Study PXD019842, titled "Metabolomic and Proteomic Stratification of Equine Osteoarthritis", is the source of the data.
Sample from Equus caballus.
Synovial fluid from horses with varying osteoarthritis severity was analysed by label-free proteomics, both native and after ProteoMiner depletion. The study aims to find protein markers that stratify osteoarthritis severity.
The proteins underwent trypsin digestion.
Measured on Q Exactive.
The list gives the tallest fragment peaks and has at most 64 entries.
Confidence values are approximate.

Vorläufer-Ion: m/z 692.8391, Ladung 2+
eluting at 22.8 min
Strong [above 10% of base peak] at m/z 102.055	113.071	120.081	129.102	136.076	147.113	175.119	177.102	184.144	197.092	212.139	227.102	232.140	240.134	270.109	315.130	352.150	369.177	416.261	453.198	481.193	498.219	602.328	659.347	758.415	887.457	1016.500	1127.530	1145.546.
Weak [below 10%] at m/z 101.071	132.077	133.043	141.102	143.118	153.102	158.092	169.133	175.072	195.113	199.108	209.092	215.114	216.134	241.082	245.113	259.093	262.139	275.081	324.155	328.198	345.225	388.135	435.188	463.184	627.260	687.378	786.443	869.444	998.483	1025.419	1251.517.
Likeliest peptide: [Delta:H(2)C(2)]-VNEEEVGGEALGR (very likely)
Theoretical neutral mass: 1383.6630 Da
Mass error: +0.5 ppm
Explained intensity: 62%
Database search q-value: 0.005
Species: Equus caballus
Precursor neutral mass: 1383.664 Da
Order taken from the database: V1-N2, G8-E9
Peak assignments:
  175.12 y1
  232.14 y2
  345.23 y3
  416.26 y4
  602.33 y6
  659.35 y7
  758.42 y8
  887.46 y9
  1016.50 y10
  1145.55 y11
  240.13 b2
  369.18 b3
  498.22 b4
  627.26 b5
  158.09 y1-NH3
  215.11 y2-NH3
  328.20 y3-NH3
  869.44 y9-H2O
  998.48 y10-H2O
  1127.53 y11-H2O
  352.15 b3-NH3
  481.19 b4-NH3
  212.14 a2
  241.08 internal EE-H2O
  259.09 internal EE
  315.13 internal GGEA
  388.14 internal EEE
  102.06 immonium E